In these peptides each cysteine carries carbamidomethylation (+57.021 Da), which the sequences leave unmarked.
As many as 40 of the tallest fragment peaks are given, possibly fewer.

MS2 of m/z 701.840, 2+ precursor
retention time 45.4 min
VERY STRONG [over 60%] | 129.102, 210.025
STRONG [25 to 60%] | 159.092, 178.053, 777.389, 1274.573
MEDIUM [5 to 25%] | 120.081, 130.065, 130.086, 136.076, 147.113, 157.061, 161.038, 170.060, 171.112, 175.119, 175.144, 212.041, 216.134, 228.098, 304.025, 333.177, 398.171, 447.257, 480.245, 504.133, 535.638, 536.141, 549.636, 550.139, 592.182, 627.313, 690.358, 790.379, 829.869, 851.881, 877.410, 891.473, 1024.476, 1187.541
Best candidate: KSYFSYFFGEK
P(correct): 99%
Not ruled out: -
Chemical formula: C70H91N13O18 | Calculated mass: 1401.6605 Da | Share of listed intensity explained: 48% | Bond coverage: 9 of 10 | Protein match: NACHT, LRR and PYD domains-containing protein 9 (NLRP9, Q7RTR0) | Protein's organism: Homo sapiens | Precursor neutral mass: 1401.665 Da
Ion assignments:
m/z 147.113: y1
m/z 333.177: y3
m/z 480.245: y4
m/z 627.313: y5
m/z 790.379: y6
m/z 877.410: y7
m/z 1024.476: y8
m/z 1187.541: y9
m/z 1274.573: y10
m/z 216.134: b2
m/z 129.102: y1-H2O
m/z 130.086: y1-NH3
m/z 398.171: int SYF
m/z 120.081: imm. F
m/z 136.076: imm. Y

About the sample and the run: In terms of species, the sample is from Homo sapiens. Sample conditions: material: oocyte (single cell); time: metaphase II; treatment: in vitro maturation. Peptides were produced with trypsin as the protease. Peptides were fragmented with HCD and the spectra were recorded on Q Exactive HF.